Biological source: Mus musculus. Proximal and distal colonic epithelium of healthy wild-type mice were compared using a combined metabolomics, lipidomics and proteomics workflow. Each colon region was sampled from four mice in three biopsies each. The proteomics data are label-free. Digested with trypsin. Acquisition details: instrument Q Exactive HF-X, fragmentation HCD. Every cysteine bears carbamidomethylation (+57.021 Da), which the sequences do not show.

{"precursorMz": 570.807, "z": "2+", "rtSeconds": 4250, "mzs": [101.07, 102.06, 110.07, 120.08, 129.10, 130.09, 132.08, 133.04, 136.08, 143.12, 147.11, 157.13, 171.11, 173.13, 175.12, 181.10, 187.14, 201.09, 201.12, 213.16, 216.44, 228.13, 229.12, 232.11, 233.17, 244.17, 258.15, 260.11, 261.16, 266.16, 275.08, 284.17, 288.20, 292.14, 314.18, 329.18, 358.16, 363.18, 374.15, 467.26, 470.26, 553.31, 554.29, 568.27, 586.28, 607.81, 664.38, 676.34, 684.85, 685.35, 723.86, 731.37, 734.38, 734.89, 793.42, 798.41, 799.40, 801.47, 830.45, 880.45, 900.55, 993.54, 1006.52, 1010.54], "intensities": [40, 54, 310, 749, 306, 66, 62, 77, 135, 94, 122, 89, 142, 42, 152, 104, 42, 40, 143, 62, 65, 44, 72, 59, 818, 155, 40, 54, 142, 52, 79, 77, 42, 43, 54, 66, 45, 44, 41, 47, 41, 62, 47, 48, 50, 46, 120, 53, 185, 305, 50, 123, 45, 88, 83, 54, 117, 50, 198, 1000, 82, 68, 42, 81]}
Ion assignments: Imm-E = 102.06, Imm-F = 120.08, Imm-Y = 136.08, int. IS-CO = 173.13, y1 = 175.12, int. IS = 201.12, int. LV = 213.16, a2 = 233.17, b2 = 261.16, y5 = 664.38, y6 = 793.42, y7 = 880.45, y8 = 993.54
Best match: FISENYLVR
Conf.: confident
Modifications: none | Chemical formula: C53H81N13O15 | Cleavages seen: 5 of 8 | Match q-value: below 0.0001 | Species: Mus musculus | Measured neutral mass: 1139.599 Da | Order not fixed by the main ion series: N5-V8